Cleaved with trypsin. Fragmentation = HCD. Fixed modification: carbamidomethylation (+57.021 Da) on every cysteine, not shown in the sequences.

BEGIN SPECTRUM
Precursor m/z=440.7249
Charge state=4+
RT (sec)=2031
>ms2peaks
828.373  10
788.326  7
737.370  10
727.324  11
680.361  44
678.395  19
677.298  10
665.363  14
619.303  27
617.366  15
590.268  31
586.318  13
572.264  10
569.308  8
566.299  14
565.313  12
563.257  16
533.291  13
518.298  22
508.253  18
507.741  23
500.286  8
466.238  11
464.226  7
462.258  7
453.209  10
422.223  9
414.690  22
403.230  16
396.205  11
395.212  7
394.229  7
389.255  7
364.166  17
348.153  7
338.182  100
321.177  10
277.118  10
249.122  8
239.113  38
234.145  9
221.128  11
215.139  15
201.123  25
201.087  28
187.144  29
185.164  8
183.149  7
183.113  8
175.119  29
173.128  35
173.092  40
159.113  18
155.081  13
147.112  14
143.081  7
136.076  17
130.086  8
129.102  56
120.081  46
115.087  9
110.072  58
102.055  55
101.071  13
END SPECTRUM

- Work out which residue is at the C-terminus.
  It is arginine (R).

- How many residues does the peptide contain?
  The peptide has 14 residues.

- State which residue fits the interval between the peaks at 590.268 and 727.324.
  The difference is 137.056, which corresponds to histidine (H), residue mass 137.059.

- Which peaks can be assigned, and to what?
  175.119 y1 +R, 338.182 y2 +Y, 453.209 y3 +D, 590.268 y4 +H, 727.324 y5 +H, 364.166 y5^2, 828.373 y6 +T, 414.690 y6^2, 464.226 y7^2 +V, 507.741 y8^2 +S, 572.264 y9^2 +E, 389.255 b3 +KLF, 518.298 b4 +E, 617.366 b5 +V, 563.257 y9-H2O^2, 500.286 b4-H2O, 102.055 Imm-E, 110.072 Imm-H, 120.081 Imm-F, 136.076 Imm-Y

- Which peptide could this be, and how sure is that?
  KLFEVESVTHHDYR (prob. 0.99)

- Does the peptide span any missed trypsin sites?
  1 missed: after K1.